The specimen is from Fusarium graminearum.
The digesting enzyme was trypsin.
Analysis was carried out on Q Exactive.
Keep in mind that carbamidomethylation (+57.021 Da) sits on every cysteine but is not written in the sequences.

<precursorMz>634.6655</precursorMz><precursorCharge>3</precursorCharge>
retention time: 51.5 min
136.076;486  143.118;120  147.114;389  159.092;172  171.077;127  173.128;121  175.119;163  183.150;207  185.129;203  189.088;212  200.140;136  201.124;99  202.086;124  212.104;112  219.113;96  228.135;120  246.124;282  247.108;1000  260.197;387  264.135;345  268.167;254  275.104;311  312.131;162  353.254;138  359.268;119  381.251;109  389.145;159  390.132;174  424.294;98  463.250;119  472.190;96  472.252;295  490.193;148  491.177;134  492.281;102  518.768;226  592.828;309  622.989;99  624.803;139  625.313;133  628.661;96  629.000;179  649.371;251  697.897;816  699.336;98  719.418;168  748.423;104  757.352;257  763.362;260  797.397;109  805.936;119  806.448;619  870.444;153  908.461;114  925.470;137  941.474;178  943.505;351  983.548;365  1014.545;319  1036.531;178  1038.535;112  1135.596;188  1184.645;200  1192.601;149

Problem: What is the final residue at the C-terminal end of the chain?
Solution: Lysine [K].

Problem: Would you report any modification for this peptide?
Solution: No.

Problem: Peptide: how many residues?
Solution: Its length is 17 residues.

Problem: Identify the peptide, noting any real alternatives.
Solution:
- QYDTPLGLAHSTMQVLK: 0.99

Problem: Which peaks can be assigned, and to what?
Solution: 136.08 (imm Y), 147.11 (y1), 171.08 (int(ST-H2O)), 185.13 (int(LA)), 189.09 (int(ST)), 200.14 (int(QV-CO)), 228.14 (int(QV)), 260.20 (y2), 264.14 (a2), 268.17 (int(PLG)), 275.10 (b2-NH3), 359.27 (y3), 381.25 (int(PLGL)), 389.15 (b3-H2O), 390.13 (b3-NH3), 463.25 (y8-H2O²⁺), 472.25 (y8²⁺), 490.19 (b4-H2O), 491.18 (b4-NH3), 592.83 (y11²⁺), 628.66 (precursor-H2O³⁺), 629.00 (precursor-NH3³⁺), 649.37 (y12²⁺), 697.90 (y13²⁺), 699.34 (b13-H2O²⁺), 719.42 (y6), 748.42 (y14²⁺), 757.35 (b7-H2O), 763.36 (b14-H2O²⁺), 805.94 (y15²⁺), 806.45 (y7), 870.44 (b8-H2O), 941.47 (b9-H2O), 943.51 (y8), 1014.55 (y9), 1184.65 (y11)

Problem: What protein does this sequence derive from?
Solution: Methyltransferase type 11 domain-containing protein (FUG_LOCUS296855, A0A2H3H1R4, Gibberella zeae), residues 16 to 32.

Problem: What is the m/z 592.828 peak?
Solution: Identity of m/z 592.828: y11²⁺ - the last 11 residues (GLAHSTMQVLK), charge 2+.

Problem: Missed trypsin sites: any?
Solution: None.

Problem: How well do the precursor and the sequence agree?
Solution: We calculate m/z 634.6645, so the error is +1.6 ppm.